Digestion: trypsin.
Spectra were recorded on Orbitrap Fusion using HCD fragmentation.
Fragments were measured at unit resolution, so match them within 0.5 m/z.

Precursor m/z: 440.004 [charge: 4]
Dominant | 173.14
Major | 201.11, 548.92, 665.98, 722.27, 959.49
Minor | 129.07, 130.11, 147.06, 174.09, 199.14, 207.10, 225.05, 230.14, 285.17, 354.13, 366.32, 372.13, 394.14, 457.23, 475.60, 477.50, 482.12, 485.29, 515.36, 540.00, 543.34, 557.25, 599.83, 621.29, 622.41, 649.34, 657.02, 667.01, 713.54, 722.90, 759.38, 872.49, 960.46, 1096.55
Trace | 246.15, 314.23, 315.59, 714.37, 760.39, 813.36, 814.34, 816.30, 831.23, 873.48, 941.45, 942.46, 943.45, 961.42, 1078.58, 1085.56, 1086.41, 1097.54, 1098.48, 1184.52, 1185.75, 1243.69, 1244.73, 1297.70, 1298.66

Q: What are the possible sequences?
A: LSIISFHSLEDRIVK
Match confidence: 0.99

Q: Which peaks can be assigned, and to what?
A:
mz,ion
129.07,y1-H2O
147.06,y1
173.14,a2
201.11,b2
246.15,y2
314.23,b3
315.59,y5(2+)
515.36,y4
540.00,y9-H2O(2+)
548.92,y9(2+)
622.41,y10(2+)
657.02,y11-H2O(2+)
665.98,y11(2+)
713.54,y12-H2O(2+)
722.27,y12(2+)
759.38,y6
760.39,y6+i
813.36,y14-H2O(2+)
872.49,y7
873.48,y7+i
941.45,y8-H2O
942.46,y8-NH3
943.45,y8-NH3+i
959.49,y8
960.46,y8+i
1096.55,y9
1097.54,y9+i
1243.69,y10
1244.73,y10+i

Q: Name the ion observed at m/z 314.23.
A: The ion at m/z 314.23 is b3, corresponding to the first 3 residues (LSI), charge 1+.

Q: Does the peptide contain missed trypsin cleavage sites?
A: The chain stayed uncut after R12, which makes 1.